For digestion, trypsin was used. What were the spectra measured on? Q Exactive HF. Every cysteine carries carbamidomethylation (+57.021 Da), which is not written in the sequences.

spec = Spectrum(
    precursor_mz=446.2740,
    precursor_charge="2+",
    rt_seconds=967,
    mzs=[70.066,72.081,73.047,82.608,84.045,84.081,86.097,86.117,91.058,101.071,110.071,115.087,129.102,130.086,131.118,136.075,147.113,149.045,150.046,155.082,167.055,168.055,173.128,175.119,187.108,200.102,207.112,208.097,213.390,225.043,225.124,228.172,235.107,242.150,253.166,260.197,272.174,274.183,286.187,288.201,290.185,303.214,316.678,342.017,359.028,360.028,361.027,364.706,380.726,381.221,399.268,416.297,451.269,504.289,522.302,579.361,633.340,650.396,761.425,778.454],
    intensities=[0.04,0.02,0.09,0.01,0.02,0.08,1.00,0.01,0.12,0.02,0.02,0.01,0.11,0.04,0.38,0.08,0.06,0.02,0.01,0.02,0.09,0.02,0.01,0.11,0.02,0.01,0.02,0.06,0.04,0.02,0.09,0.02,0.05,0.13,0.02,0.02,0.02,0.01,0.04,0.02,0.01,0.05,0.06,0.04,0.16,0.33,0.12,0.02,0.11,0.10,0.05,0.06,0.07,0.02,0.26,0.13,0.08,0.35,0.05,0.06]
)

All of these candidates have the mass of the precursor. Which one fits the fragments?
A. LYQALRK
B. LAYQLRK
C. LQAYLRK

C fits best. For the b and y ions, the match counts are 4 for A, 4 for B and 8 for C.

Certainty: high, 99%
Assigned peaks:
Q-NH3 immonium	84.045
K-NH3 immonium	84.081
L/I immonium	86.097
Q immonium	101.071
y(1)-H2O	129.102
y(1)-NH3	130.086
Y immonium	136.075
y(1)	147.113
internal-QA	200.102
internal-AY-CO	207.112
b(2)-NH3	225.124
internal-AY	235.107
b(2)	242.150
y(2)-NH3	286.187
y(4) 2+	290.185
y(2)	303.214
b(6)-NH3 2+	364.706
y(6)-NH3 2+	381.221
y(3)-NH3	399.268
y(3)	416.297
internal-AYLR	504.289
y(4)	579.361
y(5)	650.396
y(6)-NH3	761.425
y(6)	778.454